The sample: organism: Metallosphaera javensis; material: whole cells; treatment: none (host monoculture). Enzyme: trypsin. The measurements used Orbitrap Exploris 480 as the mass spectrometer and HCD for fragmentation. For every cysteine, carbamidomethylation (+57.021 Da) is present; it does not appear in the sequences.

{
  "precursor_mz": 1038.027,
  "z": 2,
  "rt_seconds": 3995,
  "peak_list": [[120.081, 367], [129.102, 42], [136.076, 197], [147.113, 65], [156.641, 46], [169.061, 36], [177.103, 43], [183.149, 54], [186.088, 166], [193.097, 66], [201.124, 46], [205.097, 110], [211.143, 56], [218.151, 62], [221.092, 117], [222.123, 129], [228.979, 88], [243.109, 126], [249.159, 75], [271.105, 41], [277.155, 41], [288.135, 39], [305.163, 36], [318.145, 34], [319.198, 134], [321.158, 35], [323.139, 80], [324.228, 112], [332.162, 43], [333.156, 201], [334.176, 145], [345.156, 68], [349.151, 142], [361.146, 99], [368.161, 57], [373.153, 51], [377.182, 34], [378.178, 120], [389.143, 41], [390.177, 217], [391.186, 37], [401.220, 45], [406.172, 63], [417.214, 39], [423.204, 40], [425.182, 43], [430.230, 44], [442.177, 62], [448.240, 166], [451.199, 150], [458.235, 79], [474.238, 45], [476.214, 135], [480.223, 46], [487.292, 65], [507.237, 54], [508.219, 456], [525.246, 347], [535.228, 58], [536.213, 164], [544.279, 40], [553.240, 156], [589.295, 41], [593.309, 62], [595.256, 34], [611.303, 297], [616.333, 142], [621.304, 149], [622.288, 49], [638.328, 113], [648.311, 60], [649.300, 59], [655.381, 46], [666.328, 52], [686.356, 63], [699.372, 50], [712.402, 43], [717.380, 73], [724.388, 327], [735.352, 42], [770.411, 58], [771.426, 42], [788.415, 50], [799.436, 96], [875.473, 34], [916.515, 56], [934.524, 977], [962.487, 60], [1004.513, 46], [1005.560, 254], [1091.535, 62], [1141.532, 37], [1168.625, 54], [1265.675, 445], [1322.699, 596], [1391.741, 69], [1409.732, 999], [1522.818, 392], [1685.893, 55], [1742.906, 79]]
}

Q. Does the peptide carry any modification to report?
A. No.

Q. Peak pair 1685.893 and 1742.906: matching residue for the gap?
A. The spacing comes out at 57.013. That corresponds to glycine (G), residue mass 57.021.

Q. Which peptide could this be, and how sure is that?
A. FGQGYISGPYAPILYETAK (99%)

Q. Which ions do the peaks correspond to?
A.
120.08: F immonium
129.10: y1-H2O
136.08: Y immonium
147.11: y1
177.10: a2
183.15: internal PI-CO
186.09: internal GQ
193.10: internal GY-CO
201.12: y2-NH3
205.10: b2
211.14: internal PI
218.15: y2
221.09: internal GY
243.11: internal GQG
249.16: internal YI-CO
277.16: internal YI
305.16: a3
318.15: internal GPY
319.20: y3
324.23: internal PIL
332.16: internal PYA
333.16: b3
334.18: internal GYI
349.15: internal QGY
373.15: b4-NH3
390.18: b4
406.17: internal GQGY
430.23: y4-H2O
448.24: y4
487.29: internal PILY
525.25: a5
535.23: b5-H2O
536.21: b5-NH3
553.24: b5
611.30: y5
616.33: internal PILYE
638.33: a6
648.31: b6-H2O
649.30: b6-NH3
655.38: internal PYAPIL
666.33: b6
717.38: internal PILYET
724.39: y6
735.35: b7-H2O
916.52: y8-H2O
934.52: y8
1005.56: y9
1141.53: b11
1168.63: y10
1265.68: y11
1322.70: y12
1409.73: y13
1522.82: y14
1685.89: y15
1742.91: y16

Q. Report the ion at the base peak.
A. The ion y13 gives the peak at m/z 1409.732; it corresponds to the last 13 residues (SGPYAPILYETAK), charge 1+.

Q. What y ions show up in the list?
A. y1, y2, y3, y4, y5, y6, y8, y9, y10, y11, y12, y13, y14, y15 and y16.

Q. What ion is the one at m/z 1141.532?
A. The peak at m/z 1141.532 comes from b11, that is, the first 11 residues (FGQGYISGPYA), charge 1+.

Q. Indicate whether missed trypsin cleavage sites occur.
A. There are none.